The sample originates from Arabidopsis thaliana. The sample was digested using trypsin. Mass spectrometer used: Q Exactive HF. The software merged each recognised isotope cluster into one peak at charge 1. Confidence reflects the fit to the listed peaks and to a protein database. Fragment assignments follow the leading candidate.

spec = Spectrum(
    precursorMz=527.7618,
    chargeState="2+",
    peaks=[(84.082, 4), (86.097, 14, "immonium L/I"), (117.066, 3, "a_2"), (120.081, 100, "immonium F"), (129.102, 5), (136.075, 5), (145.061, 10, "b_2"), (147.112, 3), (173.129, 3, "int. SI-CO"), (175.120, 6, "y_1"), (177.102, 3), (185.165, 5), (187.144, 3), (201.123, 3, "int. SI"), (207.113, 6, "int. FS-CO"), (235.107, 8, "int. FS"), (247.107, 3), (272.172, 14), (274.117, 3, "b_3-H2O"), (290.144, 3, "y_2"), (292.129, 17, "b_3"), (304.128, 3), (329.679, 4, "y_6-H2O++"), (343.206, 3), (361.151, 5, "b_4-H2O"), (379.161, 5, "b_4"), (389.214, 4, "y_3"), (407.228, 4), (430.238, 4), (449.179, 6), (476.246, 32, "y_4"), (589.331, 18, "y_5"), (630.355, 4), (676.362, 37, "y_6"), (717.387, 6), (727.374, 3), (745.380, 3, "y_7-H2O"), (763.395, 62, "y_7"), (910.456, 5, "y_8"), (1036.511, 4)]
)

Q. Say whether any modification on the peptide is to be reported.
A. Yes, modified as follows: formylation on S9.

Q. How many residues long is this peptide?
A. 10 amino acid residues.

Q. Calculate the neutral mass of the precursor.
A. M = (m/z − 1.00728) × 2 = 1053.509 Da.

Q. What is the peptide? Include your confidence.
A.
* SGFSSISVS(+27.99)R (very likely)

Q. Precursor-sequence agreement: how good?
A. m/z (calc) = 527.7618; error = 0.0 ppm.